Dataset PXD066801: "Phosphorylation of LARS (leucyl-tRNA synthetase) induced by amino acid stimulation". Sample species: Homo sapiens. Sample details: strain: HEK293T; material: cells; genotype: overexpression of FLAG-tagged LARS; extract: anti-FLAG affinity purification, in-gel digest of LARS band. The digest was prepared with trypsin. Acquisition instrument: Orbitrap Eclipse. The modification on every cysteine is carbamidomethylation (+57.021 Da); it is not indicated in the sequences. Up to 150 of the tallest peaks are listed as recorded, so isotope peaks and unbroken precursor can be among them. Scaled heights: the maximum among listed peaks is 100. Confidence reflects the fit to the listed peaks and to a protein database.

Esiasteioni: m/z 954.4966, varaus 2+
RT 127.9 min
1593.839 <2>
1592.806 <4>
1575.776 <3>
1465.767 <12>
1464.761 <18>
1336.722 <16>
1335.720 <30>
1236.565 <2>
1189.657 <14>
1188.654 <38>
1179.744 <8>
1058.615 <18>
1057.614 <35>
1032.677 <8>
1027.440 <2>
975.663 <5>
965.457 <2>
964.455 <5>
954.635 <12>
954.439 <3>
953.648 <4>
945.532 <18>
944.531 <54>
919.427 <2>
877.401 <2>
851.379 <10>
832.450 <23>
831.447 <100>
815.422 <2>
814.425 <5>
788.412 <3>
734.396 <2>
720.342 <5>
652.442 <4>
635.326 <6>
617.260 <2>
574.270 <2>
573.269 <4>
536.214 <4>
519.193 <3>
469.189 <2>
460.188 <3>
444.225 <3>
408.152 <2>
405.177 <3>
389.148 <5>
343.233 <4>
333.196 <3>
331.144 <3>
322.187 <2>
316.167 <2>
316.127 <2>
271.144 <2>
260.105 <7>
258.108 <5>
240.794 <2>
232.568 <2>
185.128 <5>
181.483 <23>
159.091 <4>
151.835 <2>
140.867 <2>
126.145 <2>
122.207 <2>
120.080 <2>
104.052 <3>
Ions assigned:
104.052	imm(M)
120.080	imm(F)
185.128	b2+
258.108	internal QE
260.105	internal MQ
316.167	b3+
322.187	y2+
331.144	internal AMQ
389.148	internal MQE
405.177	internal QEF
444.225	b4+
460.188	internal AMQE
536.214	internal MQEF
573.269	b5+
574.270	b5+ isotope
635.326	y6+
720.342	b6+
734.396	y7+
788.412	y14-NH3++
814.425	y8-NH3+
815.422	y8-NH3+ isotope
831.447	y8+
832.450	y8+ isotope
851.379	b7+
944.531	y9+
945.532	y9+ isotope
964.455	b8+
965.457	b8+ isotope
1057.614	y10+
1058.615	y10+ isotope
1188.654	y11+
1189.657	y11+ isotope
1335.720	y12+
1336.722	y12+ isotope
1464.761	y13+
1465.767	y13+ isotope
1575.776	y14-NH3+
1592.806	y14+
Best match: LAMQEFMILPVGAANFR - 99%
Modifications: none
Precursor mass error: -0.6 ppm
Share of listed intensity explained: 81%
Backbone bonds with an ion: 11 of 16
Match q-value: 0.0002
From protein: Alpha-enolase (ENO1, P06733)
Location: 163-179
Residues the ladder does not order: L1-A2, G12-N15, F16-R17